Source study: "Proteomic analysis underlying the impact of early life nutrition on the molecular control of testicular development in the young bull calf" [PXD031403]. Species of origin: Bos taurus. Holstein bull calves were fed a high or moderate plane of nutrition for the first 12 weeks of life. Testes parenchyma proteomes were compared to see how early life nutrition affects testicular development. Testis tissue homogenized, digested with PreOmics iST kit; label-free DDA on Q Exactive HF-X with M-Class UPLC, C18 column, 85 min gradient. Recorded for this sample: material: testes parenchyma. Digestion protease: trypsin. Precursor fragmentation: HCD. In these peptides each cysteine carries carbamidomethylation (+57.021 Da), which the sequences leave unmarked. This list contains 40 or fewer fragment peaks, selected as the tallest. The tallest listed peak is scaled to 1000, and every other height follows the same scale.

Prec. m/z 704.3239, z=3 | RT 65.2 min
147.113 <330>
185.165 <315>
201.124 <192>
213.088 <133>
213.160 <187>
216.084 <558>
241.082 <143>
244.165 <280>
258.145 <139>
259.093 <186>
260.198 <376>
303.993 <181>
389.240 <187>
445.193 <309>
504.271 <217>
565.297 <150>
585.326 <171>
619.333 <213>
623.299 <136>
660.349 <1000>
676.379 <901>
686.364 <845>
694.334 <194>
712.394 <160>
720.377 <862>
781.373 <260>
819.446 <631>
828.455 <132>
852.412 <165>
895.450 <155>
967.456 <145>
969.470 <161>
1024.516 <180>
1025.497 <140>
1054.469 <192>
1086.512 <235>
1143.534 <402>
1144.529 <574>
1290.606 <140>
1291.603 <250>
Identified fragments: y1 147.113, y2 244.165, y5 565.297, y6 694.334, y7 781.373, y8 852.412, y10 1054.469, b11 1144.529
Likeliest peptide: SSTVSVHDPFSDASESSFPK (90%)
Modifications: none | Chemical formula: C91H135N23O35 | Calculated mass: 2109.9491 Da | Explained intensity: 18% | Cleavages seen: 8 of 19 | Protein's organism: Bos taurus
Further peaks fit a co-eluting peptide: IVDRIDSDGDGFVTTEELK (3+, m/z 703.69): b2 213.160, y2 260.198, y3 389.240, y5 619.333, b6 712.394, y6 720.377, y7 819.446, b10 1086.512, b11 1143.534